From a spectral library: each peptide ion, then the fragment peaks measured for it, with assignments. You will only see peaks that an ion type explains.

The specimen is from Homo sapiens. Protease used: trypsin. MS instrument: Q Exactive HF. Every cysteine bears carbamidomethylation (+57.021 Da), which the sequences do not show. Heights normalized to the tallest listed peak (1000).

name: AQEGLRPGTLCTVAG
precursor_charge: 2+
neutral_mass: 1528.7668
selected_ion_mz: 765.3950
peak_mz: [133.043,147.076,183.076,200.103,329.145,592.301,633.814,642.820,655.351,910.472,1023.556,1183.589,1256.642,1266.622,1284.633]
h: [286,220,438,1000,208,185,270,277,767,238,437,216,187,299,240]
label: ["C(cam) immonium","y2","b2-NH3","b2","b3","b11++","b12-H2O++","b12++","b6","b9","b10","b11","a12","b12-H2O","b12"]
Match confidence: secure, 99%